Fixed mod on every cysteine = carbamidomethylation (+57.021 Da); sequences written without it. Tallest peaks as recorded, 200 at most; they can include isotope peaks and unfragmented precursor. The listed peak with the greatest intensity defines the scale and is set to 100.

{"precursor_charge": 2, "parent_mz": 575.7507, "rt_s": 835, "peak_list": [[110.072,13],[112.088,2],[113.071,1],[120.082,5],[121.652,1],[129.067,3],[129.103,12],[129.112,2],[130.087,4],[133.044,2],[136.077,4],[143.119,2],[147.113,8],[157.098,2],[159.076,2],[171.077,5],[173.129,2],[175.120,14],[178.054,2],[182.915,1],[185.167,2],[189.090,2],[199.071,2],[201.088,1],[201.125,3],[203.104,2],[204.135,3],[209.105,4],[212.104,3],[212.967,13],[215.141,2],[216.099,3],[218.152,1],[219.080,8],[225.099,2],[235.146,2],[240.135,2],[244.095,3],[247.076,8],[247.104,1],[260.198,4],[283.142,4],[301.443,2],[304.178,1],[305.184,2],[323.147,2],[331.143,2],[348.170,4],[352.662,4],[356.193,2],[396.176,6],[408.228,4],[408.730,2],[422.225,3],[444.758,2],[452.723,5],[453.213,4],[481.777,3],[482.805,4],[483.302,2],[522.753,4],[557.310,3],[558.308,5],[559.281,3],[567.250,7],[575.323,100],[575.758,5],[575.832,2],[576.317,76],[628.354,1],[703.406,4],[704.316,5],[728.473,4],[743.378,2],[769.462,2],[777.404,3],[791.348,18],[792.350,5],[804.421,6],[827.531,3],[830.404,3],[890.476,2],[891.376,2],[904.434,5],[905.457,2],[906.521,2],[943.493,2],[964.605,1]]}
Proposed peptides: {"DMISHNYDR": "confident"}
Modifications: none | Monoisotopic mass: 1149.4873 Da | Matched intensity: 23% | Bond coverage: 6 of 8 | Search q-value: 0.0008 | Protein's organism: Danio rerio | Neutral mass: 1149.487 Da | Stretches of unproven order: D1-M2, Y7-D8
Fragment annotation:
| m/z | ion |
|---|---|
| 175.120 | y1 |
| 453.213 | y3 |
| 567.250 | y4 |
| 704.316 | y5 |
| 352.662 | y5^2 |
| 791.348 | y6 |
| 396.176 | y6^2 |
| 904.434 | y7 |
| 452.723 | y7^2 |
| 247.076 | b2 |
| 219.080 | a2 |
| 575.758 | parent^2 |
| 110.072 | Imm-H |
| 112.088 | Imm-R-NH3 |
| 136.077 | Imm-Y |
| 792.350 | y6 isotope |

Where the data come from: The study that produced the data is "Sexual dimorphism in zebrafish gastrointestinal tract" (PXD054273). The analysed material came from Danio rerio. Label-free proteomics of the zebrafish gastrointestinal tract to identify proteins underlying sexual dimorphism in digestion, absorption and drug metabolism. Conditions of this sample: material: gastrointestinal tract. Proteolytic enzyme: trypsin. For these measurements the instrument was Q Exactive HF and fragmentation was done by HCD.